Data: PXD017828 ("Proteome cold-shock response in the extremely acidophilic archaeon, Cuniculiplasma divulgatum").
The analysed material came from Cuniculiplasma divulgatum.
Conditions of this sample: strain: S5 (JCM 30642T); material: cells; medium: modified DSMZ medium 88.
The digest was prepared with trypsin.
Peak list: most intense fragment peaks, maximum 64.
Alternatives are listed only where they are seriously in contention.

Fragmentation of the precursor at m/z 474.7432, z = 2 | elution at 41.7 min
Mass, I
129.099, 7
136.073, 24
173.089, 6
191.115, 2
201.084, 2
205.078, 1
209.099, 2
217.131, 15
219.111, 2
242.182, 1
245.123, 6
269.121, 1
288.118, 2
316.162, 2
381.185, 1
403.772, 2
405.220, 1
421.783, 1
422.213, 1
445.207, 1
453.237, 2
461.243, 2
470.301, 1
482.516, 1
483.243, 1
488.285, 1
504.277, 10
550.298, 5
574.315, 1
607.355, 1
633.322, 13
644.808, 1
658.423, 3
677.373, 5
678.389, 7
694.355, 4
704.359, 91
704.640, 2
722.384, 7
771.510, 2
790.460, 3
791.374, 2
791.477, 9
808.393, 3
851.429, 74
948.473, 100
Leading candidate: PFAESIER [very strong, 99%]
Chemical formula: C42H65N11O14; Error: +0.6 ppm; Protein match: Large ribosomal subunit protein eL40 (rpl40e, A0A1N5VHK1); Protein positions: 2-9; Precursor neutral mass: 947.472 Da; Order taken from the database: S5-R8
Assigned peaks: 948.473 -> precursor, 704.359 -> y6, 851.429 -> y7, 217.131 -> a2, 633.322 -> y5, 504.277 -> y4, 219.111 -> FA internal, 288.118 -> AES internal, 316.162 -> b3, 445.207 -> b4